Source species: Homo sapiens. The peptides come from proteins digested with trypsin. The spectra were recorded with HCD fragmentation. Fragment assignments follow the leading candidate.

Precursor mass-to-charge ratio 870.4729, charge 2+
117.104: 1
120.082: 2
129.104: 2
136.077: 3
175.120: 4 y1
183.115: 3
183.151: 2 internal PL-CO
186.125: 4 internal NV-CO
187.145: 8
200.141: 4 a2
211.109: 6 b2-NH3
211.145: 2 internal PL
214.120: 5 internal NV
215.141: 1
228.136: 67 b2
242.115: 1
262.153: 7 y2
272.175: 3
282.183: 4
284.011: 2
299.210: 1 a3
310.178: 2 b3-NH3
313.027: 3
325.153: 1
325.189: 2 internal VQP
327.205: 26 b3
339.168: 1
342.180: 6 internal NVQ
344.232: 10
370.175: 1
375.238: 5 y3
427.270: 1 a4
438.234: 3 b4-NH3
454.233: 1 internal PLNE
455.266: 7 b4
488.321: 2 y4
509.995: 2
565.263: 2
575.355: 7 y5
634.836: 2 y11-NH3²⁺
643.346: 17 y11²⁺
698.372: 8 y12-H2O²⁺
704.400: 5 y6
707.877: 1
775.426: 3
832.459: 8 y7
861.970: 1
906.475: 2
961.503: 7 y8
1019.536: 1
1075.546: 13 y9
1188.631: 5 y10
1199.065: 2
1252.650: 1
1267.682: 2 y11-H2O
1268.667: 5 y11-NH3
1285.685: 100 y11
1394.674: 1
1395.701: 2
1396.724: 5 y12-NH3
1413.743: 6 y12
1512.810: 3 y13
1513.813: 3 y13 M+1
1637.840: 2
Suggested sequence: INVQPLNEQESLLSR, probability 99%
Modifications: none
Calculated monoisotopic mass: 1738.9214 Da
Backbone bonds with an ion: 13 of 14
Protein: Tubby-related protein 2 (TULP2, O00295)
Location: 419-433
Organism: Homo sapiens
Observed mass: 1738.931 Da
Residues the ladder does not order: I1-N2